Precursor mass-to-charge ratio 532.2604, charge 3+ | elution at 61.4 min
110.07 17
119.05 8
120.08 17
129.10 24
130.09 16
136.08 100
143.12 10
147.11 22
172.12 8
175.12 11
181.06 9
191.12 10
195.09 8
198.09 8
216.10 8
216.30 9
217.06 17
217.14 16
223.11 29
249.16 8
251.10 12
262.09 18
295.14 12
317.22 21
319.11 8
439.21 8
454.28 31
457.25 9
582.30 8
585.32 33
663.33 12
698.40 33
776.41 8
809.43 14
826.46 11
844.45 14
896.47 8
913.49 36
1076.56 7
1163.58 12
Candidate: M[+15.9949]NGLSYSQLMHGLK
ID confidence: 0.99
Also possible: none
Molecular formula: C68H111N19O21S2
Monoisotopic mass: 1593.7643 Da
Bonds covered: 11 of 13
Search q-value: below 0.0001
Protein match: Large ribosomal subunit protein bL20 (rplT, Q8DV20)
Position in protein: 71-84
Species: Streptococcus mutans
Measured neutral mass: 1593.759 Da
Residues whose order the peaks leave open: M1-N2, G12-L13
What each peak is: 110.07 is imm H | 129.10 is y1-H2O | 130.09 is y1-NH3 | 136.08 is imm Y | 147.11 is y1 | 195.09 is internal HG | 198.09 is b2-CH4SO | 216.10 is internal SQ | 223.11 is internal SY-CO | 251.10 is internal SY | 262.09 is b2 | 317.22 is y3 | 319.11 is b3 | 439.21 is internal LMHG | 454.28 is y4 | 457.25 is y8 2+ | 582.30 is y10 2+ | 585.32 is y5 | 698.40 is y6 | 809.43 is y7-NH3 | 826.46 is y7 | 896.47 is y8-NH3 | 913.49 is y8 | 1076.56 is y9 | 1163.58 is y10

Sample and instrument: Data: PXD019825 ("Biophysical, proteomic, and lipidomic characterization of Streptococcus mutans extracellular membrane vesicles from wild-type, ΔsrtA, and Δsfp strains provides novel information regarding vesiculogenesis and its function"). Source organism: Streptococcus mutans serotype C. The protein sample was treated with trypsin for digestion. Mass spectrometer used: Q Exactive HF.